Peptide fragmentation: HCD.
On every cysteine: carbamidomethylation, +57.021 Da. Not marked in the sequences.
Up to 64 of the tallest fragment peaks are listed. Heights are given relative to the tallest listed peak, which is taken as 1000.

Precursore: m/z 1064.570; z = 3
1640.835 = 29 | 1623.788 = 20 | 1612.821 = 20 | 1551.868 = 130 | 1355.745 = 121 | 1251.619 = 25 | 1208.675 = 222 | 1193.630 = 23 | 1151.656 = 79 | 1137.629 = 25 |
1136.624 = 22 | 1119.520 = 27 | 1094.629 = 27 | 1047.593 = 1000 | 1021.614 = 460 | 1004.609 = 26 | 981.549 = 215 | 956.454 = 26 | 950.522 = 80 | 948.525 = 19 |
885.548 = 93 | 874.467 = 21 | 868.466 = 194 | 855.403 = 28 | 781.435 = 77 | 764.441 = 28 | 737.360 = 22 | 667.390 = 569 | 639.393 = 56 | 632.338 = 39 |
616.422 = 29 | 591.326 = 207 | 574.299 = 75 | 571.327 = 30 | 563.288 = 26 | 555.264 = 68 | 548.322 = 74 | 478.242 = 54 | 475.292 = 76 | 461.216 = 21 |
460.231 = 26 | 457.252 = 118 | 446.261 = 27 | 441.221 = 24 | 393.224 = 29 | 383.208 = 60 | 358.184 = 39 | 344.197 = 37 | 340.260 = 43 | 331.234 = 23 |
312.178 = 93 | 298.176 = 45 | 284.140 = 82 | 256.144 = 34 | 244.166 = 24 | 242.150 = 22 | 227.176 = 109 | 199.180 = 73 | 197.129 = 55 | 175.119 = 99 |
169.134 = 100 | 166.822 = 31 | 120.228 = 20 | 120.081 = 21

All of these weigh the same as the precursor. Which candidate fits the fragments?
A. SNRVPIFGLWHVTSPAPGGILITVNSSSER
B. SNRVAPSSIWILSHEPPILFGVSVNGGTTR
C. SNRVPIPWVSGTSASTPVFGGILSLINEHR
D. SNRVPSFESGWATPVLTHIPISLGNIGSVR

Option C, SNRVPIPWVSGTSASTPVFGGILSLINEHR. Per candidate, the matched b and y ions number 4 for A, 3 for B, 19 for C and 4 for D.

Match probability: 0.99
Assignments:
175.119 y1
312.178 y2
441.221 y3
555.264 y4
781.435 y6
868.466 y7
981.549 y8
1094.629 y9
1151.656 y10
1208.675 y11
1355.745 y12
1551.868 y14
358.184 b3
457.252 b4
667.390 b6
764.441 b7
950.522 b8
1136.624 b10
1640.835 b16
639.393 a6
169.134 int(VP-CO)
197.129 int(VP)
199.180 int(IL-CO)
227.176 int(IL)
256.144 int(PW-CO)
284.140 int(PW)
298.176 int(TPV)
344.197 int(PVF)
383.208 int(PWV)
571.327 int(PVFGGI)
120.081 immonium F
1137.629 b10 isotope